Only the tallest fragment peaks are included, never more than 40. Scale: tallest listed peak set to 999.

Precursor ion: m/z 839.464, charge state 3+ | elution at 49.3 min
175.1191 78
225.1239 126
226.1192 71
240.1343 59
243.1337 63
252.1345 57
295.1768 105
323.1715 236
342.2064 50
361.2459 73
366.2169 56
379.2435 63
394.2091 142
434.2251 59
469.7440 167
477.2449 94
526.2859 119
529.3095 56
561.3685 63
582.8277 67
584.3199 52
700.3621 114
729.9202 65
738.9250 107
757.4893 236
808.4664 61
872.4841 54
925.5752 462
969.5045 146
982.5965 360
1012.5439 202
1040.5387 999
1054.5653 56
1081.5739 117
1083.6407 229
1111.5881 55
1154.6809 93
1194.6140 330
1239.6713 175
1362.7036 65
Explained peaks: y3 +TLK = 361.2459, y5 +TV = 561.3685, y7 +PV = 757.4893, y7^2 = 379.2435, y9 +PA = 925.5752, y10 +G = 982.5965, y11 +T = 1083.6407, y12 +A = 1154.6809, y16^2 = 738.9250, b2 +[Acetyl]-TV = 243.1337, b3 +V = 342.2064, b6 +DSR = 700.3621, b9 +PTA = 969.5045, b10 +A = 1040.5387, b12 +PG = 1194.6140, b14 +PA = 1362.7036, y16-H2O^2 = 729.9202, b2-H2O = 225.1239, a10 = 1012.5439, int(APG) = 226.1192, int(AAP) = 240.1343, int(PGP) = 252.1345, int(APGP) = 323.1715, int(PGPAA) = 394.2091
Candidate sequences:
  [Acetyl]-TVVDSRPTAAPGPAATGPAPVTVTLK (99%)
Modified residues: acetylation on the N-terminus
Chemical formula: C111H186N30O36
Share of listed intensity explained: 76%
Cleavages seen: 13 of 25
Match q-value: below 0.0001
Taxon: Frankia alni
Residues whose order the peaks leave open: T1-V2, D4-R6, P7-A9, P11-G12, P13-A14, P18-A19, P20-V21, T22-V23, T24-K26

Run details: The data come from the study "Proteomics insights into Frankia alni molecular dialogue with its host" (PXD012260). Taxonomy: Frankia alni ACN14a. Sample details: strain: ACN14a. The protein sample was treated with trypsin for digestion. The instrument used was Q Exactive.